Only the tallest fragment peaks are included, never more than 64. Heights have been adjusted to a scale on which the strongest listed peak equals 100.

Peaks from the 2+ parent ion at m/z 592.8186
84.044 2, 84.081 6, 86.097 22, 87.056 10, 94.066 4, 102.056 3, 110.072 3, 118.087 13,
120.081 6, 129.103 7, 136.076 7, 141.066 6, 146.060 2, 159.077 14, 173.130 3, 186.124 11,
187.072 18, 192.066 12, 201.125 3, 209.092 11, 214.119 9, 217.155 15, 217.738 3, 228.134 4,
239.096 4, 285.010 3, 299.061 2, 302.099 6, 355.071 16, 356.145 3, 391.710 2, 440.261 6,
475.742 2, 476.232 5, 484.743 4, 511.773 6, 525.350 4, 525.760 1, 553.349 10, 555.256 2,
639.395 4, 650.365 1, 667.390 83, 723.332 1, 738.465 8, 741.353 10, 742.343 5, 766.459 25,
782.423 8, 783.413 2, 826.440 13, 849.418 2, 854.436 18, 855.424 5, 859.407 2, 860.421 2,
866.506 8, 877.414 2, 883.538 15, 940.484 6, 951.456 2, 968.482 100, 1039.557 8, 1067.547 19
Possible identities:
  GEDPRVSINVV (99%)
Mods: none | Elemental formula: C50H85N15O18 | Calculated mass: 1183.6197 Da | Precursor error: +2.5 ppm | Share of listed intensity explained: 72% | Backbone bonds with an ion: 7 of 10 | Precursor neutral mass: 1183.623 Da
Explained peaks:
m/z 84.04: imm E-H2O
m/z 86.10: imm L/I
m/z 87.06: imm N
m/z 102.06: imm E
m/z 118.09: y1+
m/z 159.08: a2+
m/z 173.13: int(SI-CO)
m/z 186.12: int(NV-CO)
m/z 187.07: b2+
m/z 201.13: int(SI)
m/z 214.12: int(NV)
m/z 217.16: y2+
m/z 228.13: int(IN)
m/z 302.10: b3+
m/z 440.26: int(PRVS)
m/z 475.74: b9-H2O++
m/z 476.23: b9-NH3++
m/z 484.74: b9++
m/z 525.76: b10-NH3++
m/z 553.35: int(PRVSI)
m/z 555.26: b5+
m/z 667.39: int(PRVSIN)
m/z 741.35: b7+
m/z 826.44: a8+
m/z 854.44: b8+
m/z 866.51: y8-NH3+
m/z 883.54: y8+
m/z 940.48: a9+
m/z 951.46: b9-NH3+
m/z 968.48: b9+
m/z 1039.56: a10+
m/z 1067.55: b10+

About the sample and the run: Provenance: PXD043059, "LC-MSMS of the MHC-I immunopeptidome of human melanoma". The sample was taken from Homo sapiens. Sample details: extract: MHC class I immunoprecipitated peptides. No protease was used to prepare these peptides. MS/MS acquired on orbitrap.